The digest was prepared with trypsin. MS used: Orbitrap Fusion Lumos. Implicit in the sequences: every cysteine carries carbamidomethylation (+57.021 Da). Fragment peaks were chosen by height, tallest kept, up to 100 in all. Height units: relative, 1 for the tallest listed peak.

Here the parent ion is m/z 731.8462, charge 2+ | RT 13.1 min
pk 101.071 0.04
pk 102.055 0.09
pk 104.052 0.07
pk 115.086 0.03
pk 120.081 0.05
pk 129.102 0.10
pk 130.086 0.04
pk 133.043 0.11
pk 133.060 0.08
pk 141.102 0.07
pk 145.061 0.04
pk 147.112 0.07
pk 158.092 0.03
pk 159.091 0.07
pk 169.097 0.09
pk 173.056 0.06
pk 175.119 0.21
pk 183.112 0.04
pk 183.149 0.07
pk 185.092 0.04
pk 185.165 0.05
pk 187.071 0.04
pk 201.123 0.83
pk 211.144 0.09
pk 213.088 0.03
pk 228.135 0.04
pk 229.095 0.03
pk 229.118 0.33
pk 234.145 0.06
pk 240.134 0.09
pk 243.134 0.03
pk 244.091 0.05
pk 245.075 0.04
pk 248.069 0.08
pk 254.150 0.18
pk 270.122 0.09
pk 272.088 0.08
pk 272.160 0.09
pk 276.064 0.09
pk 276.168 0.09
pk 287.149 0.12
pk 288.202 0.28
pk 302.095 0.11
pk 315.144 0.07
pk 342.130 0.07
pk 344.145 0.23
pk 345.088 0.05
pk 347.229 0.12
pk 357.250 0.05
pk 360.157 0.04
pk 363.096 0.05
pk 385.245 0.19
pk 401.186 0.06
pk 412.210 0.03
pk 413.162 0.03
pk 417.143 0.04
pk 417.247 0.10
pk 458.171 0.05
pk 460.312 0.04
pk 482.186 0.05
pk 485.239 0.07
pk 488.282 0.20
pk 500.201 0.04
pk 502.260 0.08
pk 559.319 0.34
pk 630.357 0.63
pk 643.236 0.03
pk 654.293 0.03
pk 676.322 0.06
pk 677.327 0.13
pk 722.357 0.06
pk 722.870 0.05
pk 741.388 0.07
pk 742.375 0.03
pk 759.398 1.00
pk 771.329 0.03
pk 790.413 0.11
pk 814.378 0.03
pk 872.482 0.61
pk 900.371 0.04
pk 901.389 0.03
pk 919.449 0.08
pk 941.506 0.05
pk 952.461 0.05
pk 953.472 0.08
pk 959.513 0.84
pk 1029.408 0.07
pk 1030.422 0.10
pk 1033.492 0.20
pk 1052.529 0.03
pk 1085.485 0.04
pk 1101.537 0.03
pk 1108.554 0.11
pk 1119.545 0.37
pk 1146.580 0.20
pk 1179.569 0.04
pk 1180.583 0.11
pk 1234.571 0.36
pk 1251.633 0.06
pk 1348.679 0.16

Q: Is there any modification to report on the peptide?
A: No modification to report.

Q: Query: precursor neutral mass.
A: 1461.678 Da, obtained as 2 × (m/z − 1.00728).

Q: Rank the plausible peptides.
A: DLDCSLEAAAELR
Assignment confidence: almost certain, 99%

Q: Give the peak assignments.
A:
175.119  y1
288.202  y2
417.247  y3
488.282  y4
559.319  y5
630.357  y6
759.398  y7
872.482  y8
959.513  y9
1119.545  y10
1234.571  y11
229.118  b2
344.145  b3
158.092  y1-NH3
741.388  y7-H2O
742.375  y7-NH3
941.506  y9-H2O
1101.537  y10-H2O
201.123  a2
243.134  int. LE
248.069  int. CS
276.064  int. DC
345.088  int. DCS-H2O
363.096  int. DCS
102.055  Imm-E
133.043  Imm-C(cam)

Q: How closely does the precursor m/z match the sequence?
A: Compared with the calculated m/z (731.8458), the error amounts to +0.6 ppm.

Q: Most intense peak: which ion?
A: m/z 759.398 represents y7, namely the last 7 residues (EAAAELR), charge 1+.

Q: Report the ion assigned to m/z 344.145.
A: Ion: b3. m/z: 344.145. Corresponds to the first 3 residues (DLD), charge 1+.

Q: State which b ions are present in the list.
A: b2 and b3.